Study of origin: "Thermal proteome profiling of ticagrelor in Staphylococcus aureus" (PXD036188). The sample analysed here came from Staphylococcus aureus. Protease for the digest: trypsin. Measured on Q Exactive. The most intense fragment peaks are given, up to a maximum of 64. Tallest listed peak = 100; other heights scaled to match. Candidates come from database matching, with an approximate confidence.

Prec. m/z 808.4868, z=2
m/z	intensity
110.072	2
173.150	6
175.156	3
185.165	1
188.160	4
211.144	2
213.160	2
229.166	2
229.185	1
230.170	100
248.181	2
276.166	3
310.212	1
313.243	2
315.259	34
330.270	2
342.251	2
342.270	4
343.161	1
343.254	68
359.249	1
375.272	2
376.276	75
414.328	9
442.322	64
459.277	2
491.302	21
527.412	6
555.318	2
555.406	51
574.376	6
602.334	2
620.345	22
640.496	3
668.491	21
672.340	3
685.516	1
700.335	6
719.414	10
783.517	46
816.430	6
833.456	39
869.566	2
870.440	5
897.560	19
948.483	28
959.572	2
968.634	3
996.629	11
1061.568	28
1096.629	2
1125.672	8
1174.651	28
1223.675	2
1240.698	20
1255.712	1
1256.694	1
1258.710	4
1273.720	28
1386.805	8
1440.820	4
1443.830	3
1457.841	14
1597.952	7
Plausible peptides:
1. (tmt)-IVLLDNVEDK(tmt), 0.99
Elemental formula: C67[13C]8H128N14[15N]2O22; Error: -0.5 ppm; Matched intensity: 88%; Cleavages seen: 9 of 9; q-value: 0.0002; Order not shown by the fragments: none
Explained peaks:
- 376.276: y1
- 491.302: y2
- 620.345: y3
- 719.414: y4
- 833.456: y5
- 948.483: y6
- 1061.568: y7
- 1174.651: y8
- 1273.720: y9
- 343.254: b1
- 442.322: b2
- 555.406: b3
- 668.491: b4
- 783.517: b5
- 897.560: b6
- 996.629: b7
- 1125.672: b8
- 1240.698: b9
- 359.249: y1-NH3
- 602.334: y3-H2O
- 816.430: y5-NH3
- 1255.712: y9-H2O
- 1256.694: y9-NH3
- 1223.675: b9-NH3
- 315.259: a1
- 414.328: a2
- 527.412: a3
- 640.496: a4
- 869.566: a6
- 968.634: a7
- 185.165: internal-VL-CO
- 213.160: internal-VL
- 343.161: internal-LDN
- 230.170: intact tag